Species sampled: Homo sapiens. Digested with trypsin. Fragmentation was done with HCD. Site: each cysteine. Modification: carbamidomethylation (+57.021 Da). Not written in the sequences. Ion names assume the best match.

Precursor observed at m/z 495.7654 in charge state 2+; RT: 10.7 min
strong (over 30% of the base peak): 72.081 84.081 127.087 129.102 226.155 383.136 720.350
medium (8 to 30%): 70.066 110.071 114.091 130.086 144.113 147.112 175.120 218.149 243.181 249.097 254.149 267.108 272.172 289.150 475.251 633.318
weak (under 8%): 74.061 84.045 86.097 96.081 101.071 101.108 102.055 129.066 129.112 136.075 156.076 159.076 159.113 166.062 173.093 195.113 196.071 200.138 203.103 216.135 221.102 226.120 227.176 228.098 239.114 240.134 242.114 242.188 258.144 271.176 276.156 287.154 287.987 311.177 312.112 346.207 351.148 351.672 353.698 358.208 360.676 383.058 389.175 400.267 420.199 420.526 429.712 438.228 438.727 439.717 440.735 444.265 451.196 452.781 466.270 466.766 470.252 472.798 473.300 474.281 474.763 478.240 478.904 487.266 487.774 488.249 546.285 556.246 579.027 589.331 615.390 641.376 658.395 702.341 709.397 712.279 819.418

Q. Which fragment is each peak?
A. 72.08 (imm V); 84.05 (imm E-18); 84.08 (imm K-17); 101.11 (imm K); 102.06 (imm E); 129.10 (y1-18); 130.09 (y1-17); 144.11 (a1); 147.11 (y1); 200.14 (y2-18); 218.15 (y2); 243.18 (a2); 254.15 (b2-17); 271.18 (b2); 346.21 (y4); 351.67 (b7^2+); 358.21 (b3); 360.68 (y8^2+); 475.25 (y5); 546.29 (y6); 633.32 (y7); 702.34 (b7); 720.35 (y8); 819.42 (y9)

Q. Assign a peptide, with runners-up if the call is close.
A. [Carbamyl]-KVSSAEGAAK - 98%

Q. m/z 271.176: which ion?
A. m/z 271.176 is assigned as b2, that is, the first 2 residues (KV), charge 1+.

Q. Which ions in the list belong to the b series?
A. b2, b3 and b7.